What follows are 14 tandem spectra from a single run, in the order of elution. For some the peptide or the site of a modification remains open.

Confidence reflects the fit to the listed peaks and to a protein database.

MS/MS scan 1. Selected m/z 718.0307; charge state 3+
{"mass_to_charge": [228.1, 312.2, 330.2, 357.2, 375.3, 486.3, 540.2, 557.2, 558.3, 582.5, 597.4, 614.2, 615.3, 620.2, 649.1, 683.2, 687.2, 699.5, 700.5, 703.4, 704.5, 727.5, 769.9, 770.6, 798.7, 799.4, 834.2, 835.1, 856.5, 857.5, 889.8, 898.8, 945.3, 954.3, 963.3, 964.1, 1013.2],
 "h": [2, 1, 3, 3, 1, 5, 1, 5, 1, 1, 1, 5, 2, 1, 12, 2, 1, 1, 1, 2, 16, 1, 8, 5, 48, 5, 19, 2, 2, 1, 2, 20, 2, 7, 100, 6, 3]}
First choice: (cam)-AVEEAGIEPVDRPEIDVEK
Estimated probability: 0.35
Identified fragments: [(228.1, "b2"), (486.3, "b4"), (557.2, "b5"), (558.3, "b5 13C"), (614.2, "b6"), (615.3, "b6 13C"), (649.1, "y11 2+"), (704.5, "y12-H2O 2+"), (769.9, "y13 2+"), (798.7, "y14 2+"), (834.2, "y15 2+"), (898.8, "y16 2+"), (963.3, "y17 2+")]

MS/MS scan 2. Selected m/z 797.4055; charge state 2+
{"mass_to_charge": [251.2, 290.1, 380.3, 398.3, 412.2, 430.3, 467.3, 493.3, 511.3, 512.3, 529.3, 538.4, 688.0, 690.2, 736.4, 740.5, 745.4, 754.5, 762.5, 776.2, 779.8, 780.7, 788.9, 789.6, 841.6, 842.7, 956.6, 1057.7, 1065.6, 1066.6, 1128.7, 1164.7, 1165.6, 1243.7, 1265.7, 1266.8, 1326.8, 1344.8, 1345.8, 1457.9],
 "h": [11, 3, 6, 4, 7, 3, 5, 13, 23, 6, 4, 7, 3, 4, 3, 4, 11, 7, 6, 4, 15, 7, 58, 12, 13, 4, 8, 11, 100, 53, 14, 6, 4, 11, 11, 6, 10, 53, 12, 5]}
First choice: NTITVPYN(deam)DLESVK
Estimated probability: 0.80
Identified fragments: [(412.2, "b4-H2O"), (430.3, "b4"), (511.3, "b5-H2O"), (529.3, "b5"), (740.5, "y13 2+"), (788.9, "parent-H2O 2+"), (789.6, "b7"), (1065.6, "y9"), (1066.6, "y9 13C"), (1164.7, "y10"), (1165.6, "y10 13C"), (1243.7, "b11-H2O"), (1265.7, "y11"), (1266.8, "y11 13C")]

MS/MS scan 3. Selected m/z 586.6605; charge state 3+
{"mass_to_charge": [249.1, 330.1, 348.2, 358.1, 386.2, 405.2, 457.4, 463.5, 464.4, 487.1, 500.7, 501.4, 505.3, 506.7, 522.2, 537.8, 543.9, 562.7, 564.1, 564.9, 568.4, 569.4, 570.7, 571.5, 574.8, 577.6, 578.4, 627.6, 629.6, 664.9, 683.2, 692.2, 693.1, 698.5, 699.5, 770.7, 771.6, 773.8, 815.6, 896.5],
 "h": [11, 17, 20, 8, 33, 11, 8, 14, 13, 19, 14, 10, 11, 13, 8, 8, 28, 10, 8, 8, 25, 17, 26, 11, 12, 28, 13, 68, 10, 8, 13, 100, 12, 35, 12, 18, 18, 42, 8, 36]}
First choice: (+26)-EGYELQVSKPEVIIK
Estimated probability: 0.60
Identified fragments: [(348.2, "a3"), (358.1, "b3-H2O"), (457.4, "y8 2+"), (487.1, "b4-H2O"), (505.3, "b4"), (506.7, "y9 2+"), (627.6, "y11 2+"), (692.2, "y12 2+"), (698.5, "y6"), (699.5, "y6 13C"), (773.8, "y13 2+")]

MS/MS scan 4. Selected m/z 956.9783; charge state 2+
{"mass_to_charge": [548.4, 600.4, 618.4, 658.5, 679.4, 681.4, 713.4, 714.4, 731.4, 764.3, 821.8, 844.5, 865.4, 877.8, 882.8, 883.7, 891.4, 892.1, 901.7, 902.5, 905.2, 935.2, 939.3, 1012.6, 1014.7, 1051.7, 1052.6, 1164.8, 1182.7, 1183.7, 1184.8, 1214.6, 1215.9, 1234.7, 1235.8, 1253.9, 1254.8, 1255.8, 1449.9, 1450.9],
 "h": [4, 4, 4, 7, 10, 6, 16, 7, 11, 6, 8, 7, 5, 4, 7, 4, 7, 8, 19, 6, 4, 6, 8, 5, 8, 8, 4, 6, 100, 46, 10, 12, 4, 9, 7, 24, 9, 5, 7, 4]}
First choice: TGIDC(cam)LAPALGSVH(cam)GPYK
Estimated probability: 0.40
Identified fragments: [(658.5, "y5"), (713.4, "b7-H2O"), (714.4, "b7-H2O 13C"), (731.4, "b7"), (764.3, "y14 2+"), (844.5, "y7"), (901.7, "y8"), (902.5, "y8 13C"), (1012.6, "b10"), (1014.7, "y9"), (1051.7, "b11-H2O"), (1052.6, "b11-H2O 13C"), (1164.8, "y11-H2O"), (1182.7, "y11"), (1183.7, "y11 13C"), (1253.9, "y12"), (1254.8, "y12 13C"), (1255.8, "b13"), (1449.9, "b14"), (1450.9, "b14 13C")]

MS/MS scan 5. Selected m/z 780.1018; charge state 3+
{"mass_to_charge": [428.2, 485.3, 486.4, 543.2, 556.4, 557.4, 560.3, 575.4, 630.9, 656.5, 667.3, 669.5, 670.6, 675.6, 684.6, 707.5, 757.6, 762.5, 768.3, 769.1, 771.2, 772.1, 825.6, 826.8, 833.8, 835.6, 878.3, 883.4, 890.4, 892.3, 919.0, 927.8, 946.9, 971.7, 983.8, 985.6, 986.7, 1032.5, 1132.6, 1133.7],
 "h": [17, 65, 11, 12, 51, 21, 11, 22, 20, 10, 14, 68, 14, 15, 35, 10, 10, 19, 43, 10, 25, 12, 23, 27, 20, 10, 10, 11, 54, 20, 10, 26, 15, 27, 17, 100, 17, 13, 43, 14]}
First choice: FGAGNILLK(cam)PASEGTGVIAGGPVR
Estimated probability: 0.70
Identified fragments: [(428.2, "y4"), (485.3, "y5"), (556.4, "y6"), (557.4, "y6 13C"), (560.3, "b6"), (669.5, "y7"), (670.6, "y7 13C"), (675.6, "y15-H2O 2+"), (684.6, "y15 2+"), (757.6, "b15 2+"), (825.6, "y9"), (833.8, "y17 2+"), (835.6, "b17 2+"), (890.4, "y18 2+"), (892.3, "b18 2+"), (927.8, "b19 2+"), (946.9, "y19 2+"), (971.7, "b9"), (983.8, "y11")]

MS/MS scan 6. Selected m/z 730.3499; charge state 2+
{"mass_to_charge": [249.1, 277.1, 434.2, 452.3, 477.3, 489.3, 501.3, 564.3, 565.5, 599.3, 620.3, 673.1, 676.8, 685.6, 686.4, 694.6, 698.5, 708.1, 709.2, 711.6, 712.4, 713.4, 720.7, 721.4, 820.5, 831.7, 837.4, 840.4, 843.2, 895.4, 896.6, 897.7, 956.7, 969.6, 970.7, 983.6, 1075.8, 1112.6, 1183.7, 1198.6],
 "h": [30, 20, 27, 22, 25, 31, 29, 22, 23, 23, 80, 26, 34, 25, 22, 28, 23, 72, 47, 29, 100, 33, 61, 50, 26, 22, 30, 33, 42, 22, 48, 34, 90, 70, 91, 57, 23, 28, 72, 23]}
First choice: (+26)-SYAESYLGETVSK
Estimated probability: 0.50
Identified fragments: [(249.1, "a2"), (277.1, "b2"), (434.2, "y4"), (477.3, "b4"), (564.3, "b5"), (620.3, "y6"), (721.4, "parent-H2O 2+"), (840.4, "b7"), (896.6, "y8"), (897.7, "y8 13C"), (983.6, "y9"), (1112.6, "y10"), (1183.7, "y11"), (1198.6, "a11")]

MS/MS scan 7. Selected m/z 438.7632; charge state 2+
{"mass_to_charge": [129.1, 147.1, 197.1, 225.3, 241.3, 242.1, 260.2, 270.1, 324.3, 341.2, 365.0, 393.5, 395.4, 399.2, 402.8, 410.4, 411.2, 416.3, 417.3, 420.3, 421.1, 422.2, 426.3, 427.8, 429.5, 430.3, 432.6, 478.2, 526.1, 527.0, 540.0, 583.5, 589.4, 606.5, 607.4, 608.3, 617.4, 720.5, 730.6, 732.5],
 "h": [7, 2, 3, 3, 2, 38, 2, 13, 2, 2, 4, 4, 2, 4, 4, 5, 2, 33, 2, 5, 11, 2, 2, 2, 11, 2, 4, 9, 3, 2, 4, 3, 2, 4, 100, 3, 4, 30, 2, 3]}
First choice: (cam)-VLEFALK
Estimated probability: 0.85
Modifications: carbamidomethylation on the N-terminus
Precursor error: +0.2 ppm
Matched intensity: 63%
Backbone bonds with an ion: 5 of 6
Organism: Bacillus subtilis
Identified fragments: [(147.1, "y1"), (242.1, "a2"), (260.2, "y2"), (270.1, "b2"), (399.2, "b3"), (429.5, "parent-H2O 2+"), (478.2, "y4"), (607.4, "y5"), (608.3, "y5 13C"), (617.4, "b5"), (720.5, "y6")]

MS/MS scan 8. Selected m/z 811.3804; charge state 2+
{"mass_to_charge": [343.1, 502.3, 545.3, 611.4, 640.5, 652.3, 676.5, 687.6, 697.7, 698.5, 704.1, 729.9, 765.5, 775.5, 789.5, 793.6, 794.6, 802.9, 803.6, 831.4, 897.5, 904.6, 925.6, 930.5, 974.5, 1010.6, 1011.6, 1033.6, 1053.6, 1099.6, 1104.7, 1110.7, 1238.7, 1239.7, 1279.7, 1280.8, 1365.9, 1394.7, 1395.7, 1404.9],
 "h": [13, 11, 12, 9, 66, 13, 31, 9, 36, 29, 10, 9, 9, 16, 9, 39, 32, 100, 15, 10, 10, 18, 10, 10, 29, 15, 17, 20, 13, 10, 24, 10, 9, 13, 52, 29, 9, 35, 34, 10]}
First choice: (cam)-GIDPEQC(cam)IEQTFK
Estimated probability: 0.70
Identified fragments: [(343.1, "b3"), (640.5, "y10 2+"), (652.3, "y5"), (697.7, "y11 2+ or b6"), (765.5, "y6"), (802.9, "parent-H2O 2+"), (925.6, "y7"), (1053.6, "y8"), (1099.6, "b9"), (1279.7, "y10"), (1280.8, "y10 13C"), (1394.7, "y11"), (1395.7, "y11 13C")]

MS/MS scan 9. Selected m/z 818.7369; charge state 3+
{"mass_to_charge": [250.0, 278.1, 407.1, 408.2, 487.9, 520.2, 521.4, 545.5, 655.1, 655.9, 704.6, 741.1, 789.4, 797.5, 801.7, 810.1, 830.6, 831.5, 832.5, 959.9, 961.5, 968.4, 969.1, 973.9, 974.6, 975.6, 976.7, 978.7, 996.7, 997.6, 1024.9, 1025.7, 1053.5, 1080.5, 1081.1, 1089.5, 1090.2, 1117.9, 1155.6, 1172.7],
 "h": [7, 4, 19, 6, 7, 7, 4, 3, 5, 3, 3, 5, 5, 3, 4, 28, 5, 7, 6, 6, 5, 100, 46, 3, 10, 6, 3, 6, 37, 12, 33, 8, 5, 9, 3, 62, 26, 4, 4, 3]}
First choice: (cam)-GYEIPIVHVNADDPEAC(cam)LSAVK
Estimated probability: 0.35
Identified fragments: [(250.0, "a2"), (278.1, "b2"), (407.1, "b3"), (408.2, "b3 13C"), (487.9, "y9 2+"), (520.2, "b4"), (545.5, "y10 2+"), (741.1, "b13 2+"), (789.4, "b14 2+"), (968.4, "y18 2+"), (969.1, "b17 2+"), (974.6, "y9"), (975.6, "y9 13C"), (1024.9, "y19 2+"), (1080.5, "y20-NH3 2+ or y20-H2O 2+"), (1089.5, "y10")]

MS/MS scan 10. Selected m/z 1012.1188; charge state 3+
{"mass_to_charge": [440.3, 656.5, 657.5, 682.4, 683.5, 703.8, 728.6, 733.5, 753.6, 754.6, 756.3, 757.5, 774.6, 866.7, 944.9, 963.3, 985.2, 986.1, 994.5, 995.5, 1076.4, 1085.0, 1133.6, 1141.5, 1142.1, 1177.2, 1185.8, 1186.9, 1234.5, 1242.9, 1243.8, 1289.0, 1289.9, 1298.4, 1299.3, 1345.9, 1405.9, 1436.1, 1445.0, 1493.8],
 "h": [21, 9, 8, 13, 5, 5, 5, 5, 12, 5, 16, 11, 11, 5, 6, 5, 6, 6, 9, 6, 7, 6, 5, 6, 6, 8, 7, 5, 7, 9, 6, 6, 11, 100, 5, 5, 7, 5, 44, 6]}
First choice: (cam)-GEGDSPWEHFDDTVYGGDFLANQPPVK
Estimated probability: 0.20
Lower-ranked matches: GEGDSPWEH(cam)FDDTVYGGDFLANQPPVK, 0.05
Identified fragments (first sequence): [(440.3, "y4"), (682.4, "y6"), (683.5, "y6 13C"), (703.8, "y13 2+"), (753.6, "y7"), (754.6, "y7 13C"), (866.7, "y8"), (1085.0, "b19 2+"), (1141.5, "b20 2+"), (1177.2, "b21 2+"), (1185.8, "y11"), (1186.9, "y11 13C"), (1234.5, "b22 2+"), (1242.9, "y12"), (1243.8, "y12 13C"), (1298.4, "b23 2+"), (1405.9, "y13"), (1445.0, "b26 2+")]

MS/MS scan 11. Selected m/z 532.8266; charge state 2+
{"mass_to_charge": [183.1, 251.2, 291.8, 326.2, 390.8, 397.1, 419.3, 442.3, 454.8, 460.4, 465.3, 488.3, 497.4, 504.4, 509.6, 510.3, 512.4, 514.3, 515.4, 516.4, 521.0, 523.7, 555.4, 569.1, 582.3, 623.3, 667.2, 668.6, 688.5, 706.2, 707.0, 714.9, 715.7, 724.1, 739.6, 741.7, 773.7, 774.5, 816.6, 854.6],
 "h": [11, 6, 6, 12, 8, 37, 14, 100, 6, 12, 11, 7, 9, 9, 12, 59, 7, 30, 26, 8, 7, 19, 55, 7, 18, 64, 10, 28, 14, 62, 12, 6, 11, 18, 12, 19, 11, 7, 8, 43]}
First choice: (+26)-AIDALIPIGR
Estimated probability: 0.85
Modifications: an acetaldehyde adduct on the N-terminus
Precursor error: -0.3 ppm
Matched intensity: 54%
Backbone bonds with an ion: 5 of 9
Organism: Bacillus subtilis
Identified fragments: [(183.1, "a2"), (326.2, "b3"), (397.1, "b4"), (442.3, "y4"), (510.3, "b5"), (523.7, "parent-H2O 2+"), (555.4, "y5"), (623.3, "b6"), (668.6, "y6"), (739.6, "y7"), (854.6, "y8")]

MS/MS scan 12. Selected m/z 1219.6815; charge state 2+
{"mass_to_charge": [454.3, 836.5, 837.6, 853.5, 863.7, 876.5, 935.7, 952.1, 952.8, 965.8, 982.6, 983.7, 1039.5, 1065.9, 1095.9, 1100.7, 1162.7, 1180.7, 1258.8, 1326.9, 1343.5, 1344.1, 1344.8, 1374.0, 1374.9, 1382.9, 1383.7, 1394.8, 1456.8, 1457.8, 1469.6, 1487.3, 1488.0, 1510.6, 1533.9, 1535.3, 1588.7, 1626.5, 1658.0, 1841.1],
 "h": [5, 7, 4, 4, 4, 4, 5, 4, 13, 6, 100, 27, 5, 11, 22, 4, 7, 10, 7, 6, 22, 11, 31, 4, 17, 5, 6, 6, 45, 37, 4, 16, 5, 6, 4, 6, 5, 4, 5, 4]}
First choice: (cam)-GVQLVLDAVLDYLPAPTDVAAIK
Estimated probability: 0.35
Identified fragments: [(836.5, "b8-NH3"), (837.6, "b8-NH3 13C"), (853.5, "b8"), (935.7, "b9-NH3"), (952.8, "b9"), (965.8, "y10-NH3"), (982.6, "y10"), (983.7, "y10 13C"), (1065.9, "b10"), (1095.9, "y11"), (1180.7, "b11"), (1258.8, "y12"), (1326.9, "b12-NH3"), (1343.5, "b12"), (1374.0, "y13"), (1456.8, "b13"), (1457.8, "b13 13C")]

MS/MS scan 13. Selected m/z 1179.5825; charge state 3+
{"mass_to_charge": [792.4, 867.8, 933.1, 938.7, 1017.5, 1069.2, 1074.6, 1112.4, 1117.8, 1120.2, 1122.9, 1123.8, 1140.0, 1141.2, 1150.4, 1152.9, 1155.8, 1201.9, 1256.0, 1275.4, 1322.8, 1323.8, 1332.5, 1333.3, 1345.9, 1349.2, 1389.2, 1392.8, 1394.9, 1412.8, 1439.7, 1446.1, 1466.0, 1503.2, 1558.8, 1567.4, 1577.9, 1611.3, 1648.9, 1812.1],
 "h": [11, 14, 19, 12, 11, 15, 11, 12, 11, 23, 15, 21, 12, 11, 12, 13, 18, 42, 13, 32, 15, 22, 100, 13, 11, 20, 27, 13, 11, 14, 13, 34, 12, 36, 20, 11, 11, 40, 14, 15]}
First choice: TTISENNLN(deam)FYMTAAAELLEDHDAVTVVAAAIK
Estimated probability: 0.55
Lower-ranked matches: TTISENN(deam)LNFYMTAAAELLEDHDAVTVVAAAIK, 0.10; TTISEN(deam)NLNFYMTAAAELLEDHDAVTVVAAAIK, 0.10
Identified fragments (first sequence): [(933.1, "y18 2+"), (1074.6, "y30 3+"), (1112.4, "y31 3+"), (1120.2, "y22 2+"), (1201.9, "y23 2+"), (1275.4, "y24 2+"), (1323.8, "y25-H2O 2+"), (1332.5, "y25 2+"), (1389.2, "y26 2+"), (1446.1, "y27 2+"), (1503.2, "y28 2+"), (1611.3, "y30 2+")]

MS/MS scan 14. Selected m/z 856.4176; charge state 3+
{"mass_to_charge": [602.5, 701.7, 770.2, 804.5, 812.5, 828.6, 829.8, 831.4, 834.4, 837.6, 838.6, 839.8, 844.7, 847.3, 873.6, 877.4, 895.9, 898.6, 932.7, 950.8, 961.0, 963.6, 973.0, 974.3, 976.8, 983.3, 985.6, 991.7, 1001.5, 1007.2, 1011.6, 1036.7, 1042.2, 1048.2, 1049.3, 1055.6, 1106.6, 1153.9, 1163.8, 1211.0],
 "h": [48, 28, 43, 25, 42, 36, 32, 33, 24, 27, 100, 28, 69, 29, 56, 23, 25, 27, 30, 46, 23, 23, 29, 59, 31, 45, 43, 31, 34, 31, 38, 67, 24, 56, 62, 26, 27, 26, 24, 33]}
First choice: DFDHMLEIANN(deam)TEYGLTGALLTK
Estimated probability: 0.30
Lower-ranked matches: DFDHMLEIAN(deam)NTEYGLTGALLTK, 0.30; DFDHMLEIANNTEYGLTGALLTK at M+1, 0.15
Identified fragments (first sequence): [(602.5, "y6"), (701.7, "b12 2+"), (873.6, "y9"), (1001.5, "b8"), (1036.7, "y10"), (1211.0, "b22 2+")]

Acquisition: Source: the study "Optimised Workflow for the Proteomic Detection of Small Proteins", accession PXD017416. The sample was taken from Bacillus subtilis subsp. subtilis str. 168. Cells sonicated; optional small-protein enrichment on 8.5 nm pore styrene-divinylbenzene resin; TCEP/iodoacetamide; digestion with trypsin, Lys-C or Arg-C (RapiGest in main experiment); C18 tips; nanoLC C18 20 cm; top20 CID on Orbitrap Elite or top10 HCD on Q Exactive. Recorded for this sample: strain: 168 trp+; material: cells; extract: trypsin digest; method: LTQ Orbitrap Elite, CID. Protein digestion was performed with trypsin. Precursors were fragmented using CID. Low-resolution MS/MS; allow 0.5 m/z on fragment masses.